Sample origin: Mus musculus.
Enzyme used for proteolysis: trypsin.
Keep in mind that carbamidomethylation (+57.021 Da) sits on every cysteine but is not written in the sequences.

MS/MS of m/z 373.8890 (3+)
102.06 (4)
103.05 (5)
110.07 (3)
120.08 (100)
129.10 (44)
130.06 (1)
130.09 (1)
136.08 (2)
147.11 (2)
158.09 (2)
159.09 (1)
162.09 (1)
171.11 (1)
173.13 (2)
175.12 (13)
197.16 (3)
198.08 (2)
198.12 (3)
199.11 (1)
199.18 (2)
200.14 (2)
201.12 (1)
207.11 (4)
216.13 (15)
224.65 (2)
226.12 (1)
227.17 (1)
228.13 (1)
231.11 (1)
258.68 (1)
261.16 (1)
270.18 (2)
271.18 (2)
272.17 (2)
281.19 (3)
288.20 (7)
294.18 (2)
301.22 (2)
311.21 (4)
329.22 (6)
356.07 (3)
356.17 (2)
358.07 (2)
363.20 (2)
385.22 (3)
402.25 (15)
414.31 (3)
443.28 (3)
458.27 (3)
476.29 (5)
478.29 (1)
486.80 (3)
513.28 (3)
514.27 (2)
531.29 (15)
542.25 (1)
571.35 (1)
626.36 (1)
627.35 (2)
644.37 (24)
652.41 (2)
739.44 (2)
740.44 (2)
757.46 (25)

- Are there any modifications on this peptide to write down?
  No, none.

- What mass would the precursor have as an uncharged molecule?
  Multiplying (m/z − 1.00728) by 3 gives a neutral mass of 1118.645 Da.

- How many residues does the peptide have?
  9 residues.

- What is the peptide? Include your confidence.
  {"FSKILENLR": "99%"}

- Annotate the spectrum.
  102.06	imm E
120.08	imm F
158.09	y1-NH3
175.12	y1
198.12	int(SK-H2O)
199.18	int(IL-CO)
200.14	int(NL-CO)
207.11	a2
216.13	int(SK)
227.17	int(IL)
228.13	int(NL)
271.18	y2-NH3
288.20	y2
311.21	int(SKI-H2O)
329.22	int(SKI)
363.20	b3
385.22	y3-NH3
402.25	y3
443.28	y7^2+
458.27	b4-H2O
476.29	b4
478.29	y8-NH3^2+
486.80	y8^2+
513.28	y4-H2O
514.27	y4-NH3
531.29	y4
626.36	y5-H2O
627.35	y5-NH3
644.37	y5
739.44	y6-H2O
740.44	y6-NH3
757.46	y6